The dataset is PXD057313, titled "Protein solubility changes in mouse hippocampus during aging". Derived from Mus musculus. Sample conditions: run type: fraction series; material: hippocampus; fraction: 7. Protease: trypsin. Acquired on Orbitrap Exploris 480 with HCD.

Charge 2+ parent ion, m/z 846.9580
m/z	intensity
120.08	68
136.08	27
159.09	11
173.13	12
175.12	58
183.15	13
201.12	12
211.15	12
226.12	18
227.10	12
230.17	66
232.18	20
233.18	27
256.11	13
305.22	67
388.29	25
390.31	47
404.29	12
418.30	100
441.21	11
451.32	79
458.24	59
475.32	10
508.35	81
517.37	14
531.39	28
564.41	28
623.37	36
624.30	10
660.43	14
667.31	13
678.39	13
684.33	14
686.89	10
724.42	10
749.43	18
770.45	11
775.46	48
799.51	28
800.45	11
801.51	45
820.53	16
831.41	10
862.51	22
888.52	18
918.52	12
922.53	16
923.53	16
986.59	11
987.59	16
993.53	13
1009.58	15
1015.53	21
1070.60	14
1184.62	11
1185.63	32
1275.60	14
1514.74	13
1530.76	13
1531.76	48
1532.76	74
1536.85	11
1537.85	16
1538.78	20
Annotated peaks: 175.12 = y1 +R, 458.24 = y4 +GPE, 684.33 = y6 +PE, 831.41 = y7 +F, 1015.53 = y9 +AL, 418.30 = b1 +[+304.2071]-L, 678.39 = b3 +ME, 749.43 = b4 +A, 862.51 = b5 +L, 1009.58 = b6 +F, 441.21 = y4-17, 667.31 = y6-17, 390.31 = a1, 120.08 = Imm-F, 305.22 = whole tag
Matches:
1) [+304.2071]-LMEALFPEGPER, probability 99%
Chemical formula: C70[13C]7H122N16[15N]2O22S
Share of listed intensity explained: 32%
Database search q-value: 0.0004
From protein: Rho guanine nucleotide exchange factor 2 (Arhgef2, Q60875)
Position in protein: 761-772
Residues whose order the peaks leave open: M2-E3, P7-E8, G9-E11